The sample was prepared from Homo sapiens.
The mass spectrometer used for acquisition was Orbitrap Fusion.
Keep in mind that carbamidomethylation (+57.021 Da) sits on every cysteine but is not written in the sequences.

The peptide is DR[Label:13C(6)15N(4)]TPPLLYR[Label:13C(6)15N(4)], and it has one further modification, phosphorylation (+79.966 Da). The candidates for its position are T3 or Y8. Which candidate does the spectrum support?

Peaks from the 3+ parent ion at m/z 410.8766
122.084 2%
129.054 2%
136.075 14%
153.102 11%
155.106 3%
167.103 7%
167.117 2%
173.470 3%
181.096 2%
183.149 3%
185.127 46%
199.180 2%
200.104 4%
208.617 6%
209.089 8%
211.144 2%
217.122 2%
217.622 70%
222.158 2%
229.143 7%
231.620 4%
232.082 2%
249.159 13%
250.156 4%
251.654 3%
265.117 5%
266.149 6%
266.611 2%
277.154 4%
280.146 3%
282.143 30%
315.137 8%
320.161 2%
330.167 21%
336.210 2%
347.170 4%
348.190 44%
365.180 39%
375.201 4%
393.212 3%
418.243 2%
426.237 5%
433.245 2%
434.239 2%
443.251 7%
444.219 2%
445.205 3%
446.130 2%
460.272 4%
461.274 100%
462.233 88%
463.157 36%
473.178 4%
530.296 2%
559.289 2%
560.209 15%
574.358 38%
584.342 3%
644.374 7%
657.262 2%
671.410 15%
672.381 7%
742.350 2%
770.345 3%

Modification at T3 explains y2 at 348.190, y3 at 461.274 and y4 at 574.358; modification at Y8 does not. The site of modification is T3; the peptide is DR[Label:13C(6)15N(4)]T[Phospho]PPLLYR[Label:13C(6)15N(4)].

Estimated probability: 0.99
Identified fragments: 136.075 (imm Y) | 167.117 (y1-18) | 183.149 (int. PL-28) | 185.127 (y1) | 211.144 (int. PL) | 231.620 (b4-98^2) | 232.082 (b3^2) | 249.159 (int. LY-28) | 265.117 (b2-17) | 277.154 (int. LY) | 280.146 (b5-98^2) | 282.143 (b2) | 336.210 (y5^2) | 348.190 (y2) | 365.180 (b3-98) | 446.130 (b3-17) | 461.274 (y3) | 462.233 (b4-98) | 463.157 (b3) | 559.289 (b5-98) | 560.209 (b4) | 574.358 (y4) | 584.342 (int. PPLLY) | 657.262 (b5) | 671.410 (y5) | 742.350 (a6) | 770.345 (b6)